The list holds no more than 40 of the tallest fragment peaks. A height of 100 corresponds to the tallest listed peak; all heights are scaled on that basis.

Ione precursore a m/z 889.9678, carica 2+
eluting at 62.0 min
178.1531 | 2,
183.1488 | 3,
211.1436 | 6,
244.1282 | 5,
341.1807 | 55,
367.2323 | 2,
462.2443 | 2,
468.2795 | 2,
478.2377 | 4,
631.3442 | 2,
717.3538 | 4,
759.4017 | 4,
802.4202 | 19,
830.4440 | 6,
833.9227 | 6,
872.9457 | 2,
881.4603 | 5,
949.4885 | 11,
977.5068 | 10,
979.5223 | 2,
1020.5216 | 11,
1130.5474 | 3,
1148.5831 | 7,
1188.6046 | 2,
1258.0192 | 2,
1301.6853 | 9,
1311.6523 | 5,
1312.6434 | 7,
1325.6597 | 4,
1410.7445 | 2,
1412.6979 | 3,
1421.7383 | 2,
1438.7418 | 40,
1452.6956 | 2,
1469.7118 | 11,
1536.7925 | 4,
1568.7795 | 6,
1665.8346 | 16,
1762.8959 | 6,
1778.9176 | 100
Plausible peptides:
1) LPVGTYQAFPNIHPPQ (99%)
Mods: none | Elemental formula: C84H123N21O22 | Theoretical neutral mass: 1777.9152 Da | Precursor error: +3.3 ppm | Cleavages seen: 13 of 15 | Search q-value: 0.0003 | From protein: IST1 homolog (IST1, Q3ZBV1) | Organism: Bos taurus | Measured neutral mass: 1777.921 Da
Interpreted peaks:
178.1531 | 2 [none],
183.1488 | 3 [a2],
211.1436 | 6 [b2],
244.1282 | 5 [y2],
341.1807 | 55 [y3],
367.2323 | 2 [b4],
462.2443 | 2 [PNIH internal],
468.2795 | 2 [b5],
478.2377 | 4 [y4],
631.3442 | 2 [b6],
717.3538 | 4 [none],
759.4017 | 4 [b7],
802.4202 | 19 [y7],
830.4440 | 6 [b8],
833.9227 | 6 [none],
872.9457 | 2 [none],
881.4603 | 5 [none],
949.4885 | 11 [y8],
977.5068 | 10 [b9],
979.5223 | 2 [none],
1020.5216 | 11 [y9],
1130.5474 | 3 [none],
1148.5831 | 7 [y10],
1188.6046 | 2 [b11],
1258.0192 | 2 [none],
1301.6853 | 9 [b12],
1311.6523 | 5 [y11],
1312.6434 | 7 [none],
1325.6597 | 4 [none],
1410.7445 | 2 [a13],
1412.6979 | 3 [y12],
1421.7383 | 2 [none],
1438.7418 | 40 [b13],
1452.6956 | 2 [y13-NH3],
1469.7118 | 11 [y13],
1536.7925 | 4 [none],
1568.7795 | 6 [y14],
1665.8346 | 16 [y15],
1762.8959 | 6 [none],
1778.9176 | 100 [parent]

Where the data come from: Sampled organism(s): Bos taurus. No digest: the peptides were measured without adding a protease.